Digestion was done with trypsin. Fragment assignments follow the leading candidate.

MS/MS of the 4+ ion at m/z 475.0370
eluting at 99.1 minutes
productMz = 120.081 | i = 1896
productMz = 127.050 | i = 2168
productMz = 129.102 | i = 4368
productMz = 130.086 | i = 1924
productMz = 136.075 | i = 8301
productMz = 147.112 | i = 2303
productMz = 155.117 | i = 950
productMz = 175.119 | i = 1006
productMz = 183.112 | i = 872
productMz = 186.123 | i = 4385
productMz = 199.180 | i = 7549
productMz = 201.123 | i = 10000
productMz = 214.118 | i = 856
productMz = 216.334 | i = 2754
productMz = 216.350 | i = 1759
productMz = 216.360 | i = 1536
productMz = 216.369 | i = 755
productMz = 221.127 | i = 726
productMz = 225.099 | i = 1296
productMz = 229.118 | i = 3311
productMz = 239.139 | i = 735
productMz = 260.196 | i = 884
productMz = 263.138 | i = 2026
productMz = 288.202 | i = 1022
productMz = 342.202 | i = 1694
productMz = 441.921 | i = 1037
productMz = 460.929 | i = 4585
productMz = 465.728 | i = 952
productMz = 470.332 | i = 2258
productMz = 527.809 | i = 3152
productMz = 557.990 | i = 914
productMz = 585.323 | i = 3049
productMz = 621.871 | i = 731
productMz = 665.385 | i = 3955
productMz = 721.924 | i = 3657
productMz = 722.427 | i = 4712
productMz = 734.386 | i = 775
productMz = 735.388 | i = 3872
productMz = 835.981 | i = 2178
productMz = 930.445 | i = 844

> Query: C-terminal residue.
Lysine, K.

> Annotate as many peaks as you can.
[(129.102, "y1-H2O"), (130.086, "y1-NH3"), (147.112, "y1"), (199.180, "a2"), (260.196, "y2"), (342.202, "b3"), (470.332, "y4"), (621.871, "y10^2"), (665.385, "y11^2"), (721.924, "y12^2"), (722.427, "y12^2+i"), (835.981, "y14^2")]

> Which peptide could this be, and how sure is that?
LIDIISHQHIEKPLLK, probability 99%

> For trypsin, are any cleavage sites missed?
No, none.

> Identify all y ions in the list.
y1, y2, y4, y10, y11, y12 and y14.

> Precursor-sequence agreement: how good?
With a calculated m/z of 475.0372, the error comes to -0.4 ppm.

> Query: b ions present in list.
b3.